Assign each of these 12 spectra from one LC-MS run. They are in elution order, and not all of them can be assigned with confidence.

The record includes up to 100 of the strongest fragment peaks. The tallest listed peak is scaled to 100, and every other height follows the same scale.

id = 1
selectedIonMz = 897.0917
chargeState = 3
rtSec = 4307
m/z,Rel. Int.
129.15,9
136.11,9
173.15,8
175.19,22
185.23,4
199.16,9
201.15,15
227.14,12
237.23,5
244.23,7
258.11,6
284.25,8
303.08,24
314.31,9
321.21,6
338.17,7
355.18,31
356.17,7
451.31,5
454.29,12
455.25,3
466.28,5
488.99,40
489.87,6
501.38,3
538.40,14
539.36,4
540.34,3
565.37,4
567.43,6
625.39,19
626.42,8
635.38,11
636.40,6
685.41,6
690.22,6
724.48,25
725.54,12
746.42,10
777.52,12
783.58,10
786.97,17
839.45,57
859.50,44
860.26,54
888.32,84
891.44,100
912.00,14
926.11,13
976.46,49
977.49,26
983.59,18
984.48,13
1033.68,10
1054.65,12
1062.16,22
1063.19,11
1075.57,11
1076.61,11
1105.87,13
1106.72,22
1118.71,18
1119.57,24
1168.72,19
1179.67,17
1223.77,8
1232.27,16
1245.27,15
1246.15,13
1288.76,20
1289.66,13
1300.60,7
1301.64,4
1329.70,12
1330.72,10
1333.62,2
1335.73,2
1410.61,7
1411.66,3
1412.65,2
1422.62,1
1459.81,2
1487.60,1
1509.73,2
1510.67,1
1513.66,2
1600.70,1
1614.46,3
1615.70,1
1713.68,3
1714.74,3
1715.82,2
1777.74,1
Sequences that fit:
1. ISMFCH[+15.9949]VE[-18.0106]PEQVICVHDVSSIYR | 30%
Peak annotations:
mz,ion
136.11,immonium Y
173.15,a2
175.19,y1
201.15,b2
321.21,y2-NH3
338.17,y2
451.31,y3
488.99,y8++
538.40,y4
539.36,y4 isotope
625.39,y5
626.42,y5 isotope
724.48,y6
725.54,y6 isotope
786.97,y20+++
839.45,y7
859.50,y22+++
891.44,parent-H2O+++
926.11,b16++
976.46,y8
977.49,y8 isotope
983.59,b17++
1054.65,y18++
1075.57,y9
1105.87,y19++
1179.67,y20++
1245.27,y21++
1288.76,y22++
1713.68,b15
1714.74,b15 isotope

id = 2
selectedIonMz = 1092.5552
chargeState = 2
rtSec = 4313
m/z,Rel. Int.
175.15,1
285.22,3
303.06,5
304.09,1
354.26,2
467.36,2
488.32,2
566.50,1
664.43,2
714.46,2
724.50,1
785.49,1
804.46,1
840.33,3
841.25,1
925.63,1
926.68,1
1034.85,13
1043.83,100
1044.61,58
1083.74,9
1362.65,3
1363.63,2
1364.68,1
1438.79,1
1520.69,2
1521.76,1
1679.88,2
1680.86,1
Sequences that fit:
1. RKS(+79.97)LVGTPYWMAPELISR | 95%
Molecular formula: C96H155N26O28PS
Calculated monoisotopic mass: 2183.0962 Da
Backbone bonds with an ion: 6 of 17
Protein match: Serine/threonine-protein kinase PAK 4 (PAK4, O96013)
Peak annotations:
mz,ion
175.15,y1
285.22,b2
354.26,b3-H3PO4
467.36,b4-H3PO4
488.32,y4
566.50,b5-H3PO4
714.46,y6
724.50,b7-H3PO4
785.49,y7
804.46,b7-H2O
1043.83,parent-H3PO4++
1083.74,parent-H2O++
1362.65,y11
1363.63,y11 isotope
1679.88,b14-NH3
1680.86,b14-NH3 isotope

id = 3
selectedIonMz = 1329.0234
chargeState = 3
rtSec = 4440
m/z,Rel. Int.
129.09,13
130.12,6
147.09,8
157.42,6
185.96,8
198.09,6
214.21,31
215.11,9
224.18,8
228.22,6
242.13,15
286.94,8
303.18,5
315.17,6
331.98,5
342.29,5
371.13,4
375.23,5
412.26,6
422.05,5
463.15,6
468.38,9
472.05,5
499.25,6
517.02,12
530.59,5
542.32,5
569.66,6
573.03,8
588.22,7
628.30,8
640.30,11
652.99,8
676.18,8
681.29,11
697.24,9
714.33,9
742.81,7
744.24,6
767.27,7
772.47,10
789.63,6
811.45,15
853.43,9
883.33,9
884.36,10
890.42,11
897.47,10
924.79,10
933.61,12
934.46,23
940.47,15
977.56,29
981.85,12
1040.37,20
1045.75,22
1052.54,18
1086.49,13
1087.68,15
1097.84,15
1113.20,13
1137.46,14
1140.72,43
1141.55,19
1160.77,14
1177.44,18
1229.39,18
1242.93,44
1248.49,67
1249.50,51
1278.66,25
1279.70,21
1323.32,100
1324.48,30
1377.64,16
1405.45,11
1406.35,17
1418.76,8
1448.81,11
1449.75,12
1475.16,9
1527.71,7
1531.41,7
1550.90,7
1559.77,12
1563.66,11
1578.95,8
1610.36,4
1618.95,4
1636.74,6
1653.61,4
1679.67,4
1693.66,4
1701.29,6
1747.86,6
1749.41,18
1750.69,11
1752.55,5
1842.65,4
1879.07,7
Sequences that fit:
1. QIPFPSGTPLHANSMVSENVIQSTAVTTVSSGTKEQIK with an M+1 precursor | 90%
Molecular formula: C172H283N47O59S
Calculated monoisotopic mass: 3983.0310 Da
Backbone bonds with an ion: 12 of 37
Protein match: Aminoacyl tRNA synthase complex-interacting multifunctional protein 1 (AIMP1, Q12904)
Peak annotations:
mz,ion
129.09,y1-H2O
147.09,y1
214.21,a2
224.18,b2-H2O
242.13,b2
371.13,y3-NH3
468.38,b4-H2O
499.25,y4-H2O
588.22,b11++
628.30,y5-NH3
681.29,b13++
811.45,b8-NH3
883.33,b17++ or y17++
890.42,y8
897.47,a9
977.56,y9
1177.44,y11
1248.49,y36+++
1278.66,y12
1279.70,y12 isotope
1377.64,y13
1405.45,y27++
1448.81,y14
1618.95,y16-H2O
1636.74,y16
1701.29,y33++

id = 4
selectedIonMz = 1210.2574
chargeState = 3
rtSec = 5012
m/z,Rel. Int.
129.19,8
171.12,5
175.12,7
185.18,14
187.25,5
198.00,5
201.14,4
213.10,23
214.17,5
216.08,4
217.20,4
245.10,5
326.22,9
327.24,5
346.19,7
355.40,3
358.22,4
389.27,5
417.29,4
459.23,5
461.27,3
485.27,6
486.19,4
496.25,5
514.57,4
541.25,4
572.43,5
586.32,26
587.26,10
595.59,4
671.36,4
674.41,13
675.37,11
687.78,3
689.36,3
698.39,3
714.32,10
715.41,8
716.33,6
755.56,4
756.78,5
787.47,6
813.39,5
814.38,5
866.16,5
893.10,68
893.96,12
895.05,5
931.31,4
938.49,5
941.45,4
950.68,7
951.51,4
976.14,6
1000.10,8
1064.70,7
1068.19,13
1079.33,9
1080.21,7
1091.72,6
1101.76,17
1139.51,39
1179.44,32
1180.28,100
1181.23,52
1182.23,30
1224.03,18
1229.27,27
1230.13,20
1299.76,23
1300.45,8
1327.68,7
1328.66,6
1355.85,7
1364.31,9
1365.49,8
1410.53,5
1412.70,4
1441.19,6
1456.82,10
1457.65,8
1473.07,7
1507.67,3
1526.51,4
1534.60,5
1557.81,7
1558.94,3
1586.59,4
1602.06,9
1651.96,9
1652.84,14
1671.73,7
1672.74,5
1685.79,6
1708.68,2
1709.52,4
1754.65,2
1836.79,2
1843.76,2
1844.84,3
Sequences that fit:
1. IVITSSDWQHVSFEVDPTRLEPSESLEENQR with an M+1 precursor | 98%
Molecular formula: C157H243N43O56
Calculated monoisotopic mass: 3626.7489 Da
Backbone bonds with an ion: 12 of 30
Protein match: Neurofibromin (NF1, P21359)
Peak annotations:
mz,ion
175.12,y1
185.18,a2
213.10,b2
326.22,b3
417.29,y3
496.25,b5-H2O
698.39,b7-H2O
893.10,y15++
950.68,y16++
1000.10,y17++
1064.70,y18++
1068.19,y27+++
1101.76,y28+++
1139.51,y29+++
1299.76,y22++
1300.45,y11-NH3
1456.82,y24++
1557.81,y26++
1651.96,y28++
1843.76,b16
1844.84,b16 isotope

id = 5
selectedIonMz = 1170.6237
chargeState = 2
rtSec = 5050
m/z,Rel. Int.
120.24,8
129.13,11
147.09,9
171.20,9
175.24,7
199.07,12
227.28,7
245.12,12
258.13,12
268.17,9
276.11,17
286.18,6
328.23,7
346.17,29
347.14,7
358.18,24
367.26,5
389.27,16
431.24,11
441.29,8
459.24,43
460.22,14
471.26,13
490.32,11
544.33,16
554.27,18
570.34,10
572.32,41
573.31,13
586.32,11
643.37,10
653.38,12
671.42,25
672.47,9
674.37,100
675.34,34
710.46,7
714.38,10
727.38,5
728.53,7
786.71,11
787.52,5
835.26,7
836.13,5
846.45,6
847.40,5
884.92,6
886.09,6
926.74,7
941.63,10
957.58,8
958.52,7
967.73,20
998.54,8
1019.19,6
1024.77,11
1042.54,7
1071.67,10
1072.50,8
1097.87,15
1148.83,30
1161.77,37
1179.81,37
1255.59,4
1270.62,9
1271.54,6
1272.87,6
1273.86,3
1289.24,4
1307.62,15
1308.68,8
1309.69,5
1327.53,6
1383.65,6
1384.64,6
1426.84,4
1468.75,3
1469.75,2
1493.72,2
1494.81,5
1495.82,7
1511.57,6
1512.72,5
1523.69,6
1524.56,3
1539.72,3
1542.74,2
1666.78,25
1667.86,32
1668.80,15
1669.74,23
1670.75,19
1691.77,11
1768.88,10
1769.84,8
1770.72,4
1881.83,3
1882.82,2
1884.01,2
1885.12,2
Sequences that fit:
1. TPFLLVGTQIDLRD(-18.01)DPSTIEK | 40%
2. TPFLLVGTQIDLRDD(-18.01)PSTIEK | 40%
3. TPFLLVGTQID(-18.01)LRDDPSTIEK | 5%
Protein match: Cell division control protein 42 homolog (CDC42, P60953)
Peak annotations (top candidate):
mz,ion
120.24,immonium F
129.13,y1-H2O
147.09,y1
171.20,a2
199.07,b2
258.13,y2-H2O
276.11,y2
328.23,b3-H2O
346.17,b3
389.27,y3
431.24,a4
441.29,b4-H2O
459.24,b4
460.22,b4 isotope
490.32,y4
544.33,a5
554.27,b5-H2O
572.32,b5
573.31,b5 isotope
643.37,a6
653.38,b6-H2O
671.42,b6
672.47,b6 isotope
674.37,y6
675.34,y6 isotope
710.46,b7-H2O
728.53,b7
884.92,y16++
941.63,y17++
957.58,b9
1042.54,y9
1071.67,y19++
1161.77,parent-H2O++
1270.62,y11
1271.54,y11 isotope
1383.65,y12
1384.64,y12 isotope
1426.84,a13
1493.72,y13-H2O
1494.81,y13-NH3
1666.78,b15
1669.74,y15
1670.75,y15 isotope
1768.88,y16
1769.84,y16 isotope
1881.83,y17
1882.82,y17 isotope

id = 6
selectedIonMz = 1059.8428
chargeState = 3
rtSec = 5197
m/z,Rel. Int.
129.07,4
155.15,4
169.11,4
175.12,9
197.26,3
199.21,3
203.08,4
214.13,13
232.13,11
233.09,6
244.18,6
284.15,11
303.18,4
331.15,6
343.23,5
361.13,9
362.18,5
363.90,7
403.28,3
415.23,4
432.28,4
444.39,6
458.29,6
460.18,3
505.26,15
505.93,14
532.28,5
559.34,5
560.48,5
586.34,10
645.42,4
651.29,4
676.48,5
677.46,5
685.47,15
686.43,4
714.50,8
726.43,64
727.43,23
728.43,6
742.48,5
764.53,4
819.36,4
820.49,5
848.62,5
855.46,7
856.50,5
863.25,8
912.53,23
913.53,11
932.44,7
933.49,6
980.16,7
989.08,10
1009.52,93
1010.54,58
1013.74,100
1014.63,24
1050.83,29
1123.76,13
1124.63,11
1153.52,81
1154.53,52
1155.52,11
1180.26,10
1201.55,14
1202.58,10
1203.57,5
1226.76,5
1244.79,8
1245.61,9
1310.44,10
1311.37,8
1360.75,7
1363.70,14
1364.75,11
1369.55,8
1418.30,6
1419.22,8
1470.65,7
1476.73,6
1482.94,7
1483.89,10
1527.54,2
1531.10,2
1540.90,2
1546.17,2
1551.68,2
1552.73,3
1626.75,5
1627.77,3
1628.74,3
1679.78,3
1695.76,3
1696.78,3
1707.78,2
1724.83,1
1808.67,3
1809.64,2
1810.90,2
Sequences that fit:
1. VNEDTM[+15.9949]E[-18.0106]LIRGPDGVCIPCQPGEPGQLVGR | 20%
2. VNEDT[-18.0106]M[+15.9949]ELIRGPDGVCIPCQPGEPGQLVGR | 10%
Peak annotations (top candidate):
mz,ion
175.12,y1
214.13,b2
232.13,y2
331.15,y3
343.23,b3
363.90,y7++
444.39,y4
458.29,b4
505.26,y10++
559.34,b5
726.43,y7
727.43,y7 isotope
912.53,y9
913.53,y9 isotope
989.08,y28+++
1009.52,y10
1010.54,y10 isotope
1153.52,b22-H2O++ or b22-NH3++
1226.76,b23++
1310.44,y25++
1360.75,y26++
1418.30,y27++
1482.94,y28++

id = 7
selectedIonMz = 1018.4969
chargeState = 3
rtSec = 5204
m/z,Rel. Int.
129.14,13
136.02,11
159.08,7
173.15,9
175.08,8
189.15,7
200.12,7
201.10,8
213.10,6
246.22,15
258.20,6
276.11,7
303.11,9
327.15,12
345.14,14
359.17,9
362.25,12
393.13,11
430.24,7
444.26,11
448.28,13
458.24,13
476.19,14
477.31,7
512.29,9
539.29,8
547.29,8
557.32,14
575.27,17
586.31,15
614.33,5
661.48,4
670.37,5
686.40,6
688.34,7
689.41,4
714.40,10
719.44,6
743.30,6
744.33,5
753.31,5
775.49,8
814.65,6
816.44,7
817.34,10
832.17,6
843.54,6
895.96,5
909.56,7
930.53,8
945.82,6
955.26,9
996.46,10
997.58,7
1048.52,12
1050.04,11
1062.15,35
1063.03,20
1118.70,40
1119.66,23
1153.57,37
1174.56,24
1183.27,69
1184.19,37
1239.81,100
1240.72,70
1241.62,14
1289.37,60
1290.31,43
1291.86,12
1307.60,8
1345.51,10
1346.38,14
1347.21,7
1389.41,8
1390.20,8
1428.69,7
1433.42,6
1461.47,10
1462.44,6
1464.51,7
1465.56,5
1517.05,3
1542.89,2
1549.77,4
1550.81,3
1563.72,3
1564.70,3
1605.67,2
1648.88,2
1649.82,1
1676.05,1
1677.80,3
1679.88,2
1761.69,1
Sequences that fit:
1. MGSSLVIEISEEEVNKMESQLQNDSKK with an M+1 precursor | 85%
Molecular formula: C126H214N34O49S2
Calculated monoisotopic mass: 3051.4740 Da
Backbone bonds with an ion: 14 of 26
Protein match: Structural maintenance of chromosomes protein 4 (SMC4, Q9NTJ3)
Peak annotations:
mz,ion
129.14,y1-H2O
189.15,b2
276.11,b3
345.14,b4-H2O or y3-NH3
362.25,y3
448.28,a5
458.24,b5-H2O
476.19,b5
547.29,a6
557.32,b6-H2O
575.27,b6
670.37,b7-H2O
688.34,b7
689.41,b7 isotope
719.44,y6
743.30,b14-H2O++
775.49,y13++
817.34,b8
930.53,b9
1062.15,y18++
1118.70,y19++
1183.27,y20++
1239.81,y21++
1289.37,y22++
1307.60,y11
1345.51,y23++
1346.38,b24++
1389.41,y24++
1461.47,y26++
1549.77,y13
1550.81,y13 isotope
1648.88,y14
1649.82,y14 isotope

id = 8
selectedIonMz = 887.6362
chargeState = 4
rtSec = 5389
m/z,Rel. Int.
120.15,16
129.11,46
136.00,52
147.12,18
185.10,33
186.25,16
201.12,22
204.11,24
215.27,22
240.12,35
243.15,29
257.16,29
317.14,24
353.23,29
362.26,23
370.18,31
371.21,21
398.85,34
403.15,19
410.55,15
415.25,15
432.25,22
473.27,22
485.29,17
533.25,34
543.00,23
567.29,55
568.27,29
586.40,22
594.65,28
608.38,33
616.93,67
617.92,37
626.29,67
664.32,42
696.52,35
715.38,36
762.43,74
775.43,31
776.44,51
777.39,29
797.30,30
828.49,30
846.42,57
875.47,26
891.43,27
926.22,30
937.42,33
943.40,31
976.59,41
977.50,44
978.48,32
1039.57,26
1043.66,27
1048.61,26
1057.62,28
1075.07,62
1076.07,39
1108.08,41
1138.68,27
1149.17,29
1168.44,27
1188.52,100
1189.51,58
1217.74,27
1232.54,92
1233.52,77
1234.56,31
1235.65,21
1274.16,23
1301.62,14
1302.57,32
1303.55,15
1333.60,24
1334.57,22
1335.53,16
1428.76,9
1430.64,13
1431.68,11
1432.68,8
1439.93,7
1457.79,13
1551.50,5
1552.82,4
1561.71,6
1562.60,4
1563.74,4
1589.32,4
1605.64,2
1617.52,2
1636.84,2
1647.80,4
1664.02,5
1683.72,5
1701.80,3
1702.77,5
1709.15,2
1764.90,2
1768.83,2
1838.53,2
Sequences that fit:
1. GADHSSAPPADGDDEEMMATEVTPSAMAELTDLGK with an M+1 precursor | 99%
Molecular formula: C144H228N38O60S3
Calculated monoisotopic mass: 3545.5120 Da
Backbone bonds with an ion: 17 of 34
Protein match: Exportin-5 (XPO5, Q9HAV4)
Peak annotations:
mz,ion
129.11,b2 or y1-H2O
147.12,y1
204.11,y2
317.14,y3
353.23,a4 or b8-H2O++
362.26,b8++
410.55,b9++
415.25,y4-NH3
432.25,y4
533.25,y5
616.93,y12++
626.29,b7
775.43,y7
776.44,b16++
846.42,y8
891.43,b10
977.50,y9
978.48,y9 isotope
1048.61,y10
1149.17,b23-H2O++
1232.54,y12
1233.52,y12 isotope
1333.60,y13
1334.57,y13 isotope
1551.50,b16
1561.71,y15
1562.60,y15 isotope

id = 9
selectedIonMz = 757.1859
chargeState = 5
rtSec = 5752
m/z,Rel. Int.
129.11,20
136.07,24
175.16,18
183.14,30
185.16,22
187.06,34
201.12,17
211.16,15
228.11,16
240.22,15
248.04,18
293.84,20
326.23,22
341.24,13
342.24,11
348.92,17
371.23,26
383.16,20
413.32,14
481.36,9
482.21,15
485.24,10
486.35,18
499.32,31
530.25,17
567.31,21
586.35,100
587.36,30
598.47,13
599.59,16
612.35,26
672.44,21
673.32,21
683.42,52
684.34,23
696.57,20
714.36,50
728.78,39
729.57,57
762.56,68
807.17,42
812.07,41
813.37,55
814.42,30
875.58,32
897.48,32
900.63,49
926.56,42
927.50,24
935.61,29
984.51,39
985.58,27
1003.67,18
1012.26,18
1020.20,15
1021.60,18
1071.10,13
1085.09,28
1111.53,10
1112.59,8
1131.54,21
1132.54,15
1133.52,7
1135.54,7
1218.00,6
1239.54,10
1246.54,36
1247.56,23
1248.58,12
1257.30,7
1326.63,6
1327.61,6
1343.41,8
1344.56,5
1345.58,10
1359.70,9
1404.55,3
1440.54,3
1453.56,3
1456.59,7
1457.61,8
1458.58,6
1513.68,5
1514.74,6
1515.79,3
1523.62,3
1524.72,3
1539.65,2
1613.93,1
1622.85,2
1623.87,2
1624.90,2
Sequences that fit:
1. MAINHTGEKEVLEAVGSCLGEVGPIDFSTIAIQHSK with an M+1 precursor | 90%
Protein match: Serine-protein kinase ATM (ATM, Q13315)
Peak annotations:
mz,ion
129.11,y1-H2O
175.16,a2
185.16,b2-H2O
371.23,y3
481.36,y4-H2O
482.21,y4-NH3
499.32,y4
567.31,b5
612.35,y5
672.44,y19+++
683.42,y6
684.34,y6 isotope
762.56,b14++
807.17,y15++
812.07,b15++
897.48,y8
926.56,b18-H2O++
935.61,b18++
984.51,y9
985.58,y9 isotope
1071.10,y21-H2O++
1085.09,b21++
1111.53,b10
1112.59,b10 isotope
1131.54,y10
1132.54,y10 isotope
1246.54,y11
1247.56,y11 isotope
1326.63,y26-H2O++
1359.70,y12
1513.68,y14
1523.62,b14
1524.72,b14 isotope
1622.85,b15
1623.87,b15 isotope

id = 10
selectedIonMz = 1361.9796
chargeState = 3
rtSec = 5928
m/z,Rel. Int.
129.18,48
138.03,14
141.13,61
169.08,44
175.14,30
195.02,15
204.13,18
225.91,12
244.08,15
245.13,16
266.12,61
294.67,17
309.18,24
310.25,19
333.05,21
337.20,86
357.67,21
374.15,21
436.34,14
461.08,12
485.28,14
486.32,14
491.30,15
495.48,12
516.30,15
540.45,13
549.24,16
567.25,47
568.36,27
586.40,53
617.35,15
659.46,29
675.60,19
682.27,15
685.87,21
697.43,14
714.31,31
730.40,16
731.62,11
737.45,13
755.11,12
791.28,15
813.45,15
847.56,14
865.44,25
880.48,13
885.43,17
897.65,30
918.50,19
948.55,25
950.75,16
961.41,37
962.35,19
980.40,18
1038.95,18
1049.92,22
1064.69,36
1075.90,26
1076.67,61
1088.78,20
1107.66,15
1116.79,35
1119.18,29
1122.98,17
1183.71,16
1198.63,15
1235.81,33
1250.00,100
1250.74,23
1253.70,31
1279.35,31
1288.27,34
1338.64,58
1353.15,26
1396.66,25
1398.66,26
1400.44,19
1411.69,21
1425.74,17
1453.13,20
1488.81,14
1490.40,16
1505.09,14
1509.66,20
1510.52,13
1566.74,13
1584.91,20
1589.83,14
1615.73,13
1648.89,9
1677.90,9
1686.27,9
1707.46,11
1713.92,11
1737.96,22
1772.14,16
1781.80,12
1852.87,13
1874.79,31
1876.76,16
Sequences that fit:
1. APPAPGPASGGSGEVDELFDVKNAFYIGSYQQCINEAQR with an M+1 precursor | 90%
Protein match: Coatomer subunit epsilon (COPE, O14579)
Peak annotations:
mz,ion
141.13,a2
169.08,b2
175.14,y1
266.12,b3
309.18,a4 or y5++
337.20,b4
374.15,y3
485.28,y4-H2O
491.30,b6
567.25,b14++
617.35,y5
659.46,b8
730.40,y6
961.41,y8
962.35,y8 isotope
1116.79,y19++
1250.00,y35+++
1396.66,y12
1488.81,b30-H2O++
1509.66,y13
1510.52,y13 isotope
1589.83,b18
1781.80,b35-H2O++

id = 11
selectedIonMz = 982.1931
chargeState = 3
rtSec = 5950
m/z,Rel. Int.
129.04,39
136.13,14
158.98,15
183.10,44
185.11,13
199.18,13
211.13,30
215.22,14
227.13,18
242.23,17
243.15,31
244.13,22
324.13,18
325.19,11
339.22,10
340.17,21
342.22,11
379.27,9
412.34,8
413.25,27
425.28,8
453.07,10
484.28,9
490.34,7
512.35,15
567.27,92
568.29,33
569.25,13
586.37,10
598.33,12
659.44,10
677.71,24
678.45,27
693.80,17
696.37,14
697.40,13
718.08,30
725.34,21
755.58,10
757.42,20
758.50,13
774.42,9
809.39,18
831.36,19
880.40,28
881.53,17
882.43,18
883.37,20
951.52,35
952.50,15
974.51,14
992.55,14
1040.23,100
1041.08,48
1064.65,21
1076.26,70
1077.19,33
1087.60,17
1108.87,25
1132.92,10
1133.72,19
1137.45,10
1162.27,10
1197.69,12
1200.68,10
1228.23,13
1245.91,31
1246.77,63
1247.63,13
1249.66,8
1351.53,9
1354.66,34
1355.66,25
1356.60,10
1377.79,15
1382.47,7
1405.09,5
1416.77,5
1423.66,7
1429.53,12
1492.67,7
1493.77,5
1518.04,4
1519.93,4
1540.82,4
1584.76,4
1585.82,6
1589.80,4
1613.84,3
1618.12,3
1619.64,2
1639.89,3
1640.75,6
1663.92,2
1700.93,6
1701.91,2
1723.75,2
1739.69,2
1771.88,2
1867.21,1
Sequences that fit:
1. LEPIPEWPPLASCGVPPFQKPLTSPSR with an M+1 precursor | 80%
Peak annotations:
mz,ion
158.98,immonium W
215.22,a2
243.15,b2
340.17,b3
342.22,y3-NH3
379.27,y7++
425.28,a4
453.07,b4
693.80,y20+++
757.42,y7
758.50,y7 isotope
831.36,y23+++
1040.23,y20++
1132.92,y21++
1197.69,y22++
1245.91,y23++
1249.66,b23++
1351.53,y25++
1354.66,y12
1355.66,y12 isotope
1492.67,y14-H2O
1589.80,b15
1613.84,y15
1700.93,y16
1701.91,y16 isotope
1771.88,y17

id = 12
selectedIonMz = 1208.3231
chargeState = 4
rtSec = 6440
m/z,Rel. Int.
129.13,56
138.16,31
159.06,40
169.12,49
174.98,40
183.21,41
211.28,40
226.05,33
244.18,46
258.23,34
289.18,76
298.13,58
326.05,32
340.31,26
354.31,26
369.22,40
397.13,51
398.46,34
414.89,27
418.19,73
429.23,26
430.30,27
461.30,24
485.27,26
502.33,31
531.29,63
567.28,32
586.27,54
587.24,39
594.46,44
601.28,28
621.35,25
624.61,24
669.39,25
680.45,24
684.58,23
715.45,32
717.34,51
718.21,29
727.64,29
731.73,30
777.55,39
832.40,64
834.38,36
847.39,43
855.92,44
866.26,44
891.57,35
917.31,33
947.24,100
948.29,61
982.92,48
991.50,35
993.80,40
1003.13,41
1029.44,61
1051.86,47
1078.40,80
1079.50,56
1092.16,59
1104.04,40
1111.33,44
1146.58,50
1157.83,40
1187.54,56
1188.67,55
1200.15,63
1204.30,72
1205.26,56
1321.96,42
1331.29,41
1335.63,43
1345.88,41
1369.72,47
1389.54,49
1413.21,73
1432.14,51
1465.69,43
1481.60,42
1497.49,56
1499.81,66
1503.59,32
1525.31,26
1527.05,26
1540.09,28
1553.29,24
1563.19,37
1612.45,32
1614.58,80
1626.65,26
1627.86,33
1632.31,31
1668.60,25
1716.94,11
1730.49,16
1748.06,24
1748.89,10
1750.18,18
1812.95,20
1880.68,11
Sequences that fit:
1. KPKPEFPVYTPLETTYIQSYDHGTSIEEIEEQMDDWLENR with an M+2 precursor | 90%
2. KPKPEFPVYTPLETTYIQ(+0.98)SYDHGTSIEEIEEQMDDWLENR with an M+1 precursor | 5%
Molecular formula: C216H319N51O73S
Calculated monoisotopic mass: 4827.2538 Da
Backbone bonds with an ion: 14 of 39
Protein match: DnaJ homolog subfamily C member 1 (DNAJC1, Q96KC8)
Peak annotations (top candidate):
mz,ion
159.06,immonium W
174.98,y1
226.05,b2 or b4++
289.18,y2
354.31,b3
418.19,y3
531.29,y4
594.46,b10++
717.34,y5
718.21,y5 isotope
832.40,y6
1003.13,b17++
1078.40,y8
1079.50,y8 isotope
1187.54,b10
1335.63,y10
1497.49,b26++
1626.65,b28++
1627.86,b14

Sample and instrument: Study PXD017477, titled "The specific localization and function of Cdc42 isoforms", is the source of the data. The material is from Homo sapiens. The study asks whether the two splice isoforms of CDC42, the ubiquitous (CDC42u) and the brain isoform (CDC42b), bind different partners. GFP-tagged constitutively active forms of each isoform, and a GFP-only control, were expressed in HEK cells and pulled down with GFP-Trap beads. Co-precipitated proteins were identified by LC-MS/MS with 4 replicates per condition. GFP-Trap pull-down from transfected HEK cell lysates, on-bead trypsin/LysC digestion, C18 StageTip desalting; nanoLC C18 50 cm, 100 min gradient, Orbitrap Fusion with HCD and ion-trap MS/MS; Sequest HT/Proteome Discoverer search results (.msf). Protease for the digest: trypsin. Measured on Orbitrap Fusion (HCD). Fragments were measured at unit resolution, so match them within 0.5 m/z.